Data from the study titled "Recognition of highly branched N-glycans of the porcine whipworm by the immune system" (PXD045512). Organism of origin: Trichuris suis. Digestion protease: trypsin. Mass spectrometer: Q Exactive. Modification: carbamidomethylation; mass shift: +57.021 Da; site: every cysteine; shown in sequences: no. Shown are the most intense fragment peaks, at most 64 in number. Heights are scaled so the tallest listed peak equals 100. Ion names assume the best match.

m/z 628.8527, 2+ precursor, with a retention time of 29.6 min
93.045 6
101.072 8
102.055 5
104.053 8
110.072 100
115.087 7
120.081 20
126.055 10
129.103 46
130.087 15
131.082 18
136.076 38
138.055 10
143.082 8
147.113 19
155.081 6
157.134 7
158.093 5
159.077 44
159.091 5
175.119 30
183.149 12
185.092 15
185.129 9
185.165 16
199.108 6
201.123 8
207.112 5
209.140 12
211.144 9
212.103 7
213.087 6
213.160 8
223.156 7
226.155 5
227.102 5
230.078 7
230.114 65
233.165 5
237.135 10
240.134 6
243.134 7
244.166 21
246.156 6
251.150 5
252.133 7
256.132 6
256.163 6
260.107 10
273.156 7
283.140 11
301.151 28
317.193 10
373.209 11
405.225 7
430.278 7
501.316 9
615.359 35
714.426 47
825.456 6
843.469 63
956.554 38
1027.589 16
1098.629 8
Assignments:
* 102.055 = Imm-E
* 115.087 = internal AA-CO
* 131.082 = a2
* 143.082 = internal AA
* 157.134 = internal AL-CO
* 158.093 = y1-NH3
* 159.077 = b2
* 175.119 = y1
* 185.129 = internal AL
* 212.103 = b3-H2O
* 230.114 = b3
* 243.134 = internal LE
* 246.156 = y2
* 273.156 = a4
* 283.140 = b4-H2O
* 301.151 = b4
* 317.193 = y3
* 430.278 = y4
* 501.316 = y5
* 615.359 = y6
* 714.426 = y7
* 825.456 = y8-H2O
* 843.469 = y8
* 956.554 = y9
* 1027.589 = y10
* 1098.629 = y11
Hits:
1. SAAALEVNALAAR - very high
Backbone bonds with an ion: 11 of 12
From protein: T-complex protein 1, zeta subunit (M513_00736, A0A085N6P5)
Position in protein: 16-28
Precursor neutral mass: 1255.691 Da
Residues whose order the peaks leave open: S1-A2